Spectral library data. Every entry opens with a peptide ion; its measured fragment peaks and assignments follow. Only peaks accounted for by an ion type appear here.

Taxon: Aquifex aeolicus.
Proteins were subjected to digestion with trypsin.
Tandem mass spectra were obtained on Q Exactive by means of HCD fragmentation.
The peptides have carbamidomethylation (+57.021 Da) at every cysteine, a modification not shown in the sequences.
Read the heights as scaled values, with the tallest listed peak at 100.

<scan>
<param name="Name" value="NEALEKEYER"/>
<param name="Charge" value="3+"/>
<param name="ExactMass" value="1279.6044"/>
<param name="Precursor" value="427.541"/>
<peak_list>
<pt MZ="418.202" i="100" annotation="y6-H2O^2"/>
<pt MZ="596.266" i="87" annotation="y4"/>
<pt MZ="467.227" i="78" annotation="y3"/>
<pt MZ="175.119" i="77" annotation="y1"/>
<pt MZ="724.366" i="77" annotation="y5"/>
<pt MZ="853.407" i="64" annotation="y6"/>
<pt MZ="483.750" i="63" annotation="y7^2"/>
<pt MZ="362.686" i="53" annotation="y5^2"/>
<pt MZ="158.093" i="49" annotation="y1-NH3"/>
<pt MZ="519.269" i="47" annotation="y8^2"/>
</peak_list>
</scan>
Reliability: 99%

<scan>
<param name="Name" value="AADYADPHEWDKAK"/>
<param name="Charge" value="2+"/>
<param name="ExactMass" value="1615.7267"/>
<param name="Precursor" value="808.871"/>
<peak_list>
<pt MZ="1010.504" i="100" annotation="y8"/>
<pt MZ="258.109" i="44" annotation="b3"/>
<pt MZ="350.134" i="27" annotation="ADY internal"/>
<pt MZ="505.756" i="25" annotation="y8^2"/>
<pt MZ="393.176" i="24" annotation="a4"/>
<pt MZ="607.230" i="21" annotation="b6"/>
<pt MZ="647.353" i="20" annotation="y5"/>
<pt MZ="346.244" i="19" annotation="y3"/>
<pt MZ="992.495" i="19" annotation="y8-H2O"/>
<pt MZ="680.823" i="17" annotation="y11^2 iso1"/>
<pt MZ="218.149" i="17" annotation="y2"/>
<pt MZ="421.170" i="17" annotation="b4"/>
<pt MZ="738.333" i="17" annotation="y12^2 iso1"/>
<pt MZ="465.163" i="17" annotation="DYAD internal"/>
<pt MZ="776.388" i="16" annotation="y6"/>
<pt MZ="1125.526" i="14" annotation="y9"/>
<pt MZ="793.362" i="12" annotation="PHEWDK internal"/>
<pt MZ="680.321" i="12" annotation="y11^2"/>
<pt MZ="737.830" i="12" annotation="y12^2"/>
<pt MZ="267.106" i="10" annotation="HE internal"/>
<pt MZ="235.119" i="9" annotation="PH internal"/>
</peak_list>
</scan>
Reliability: 99%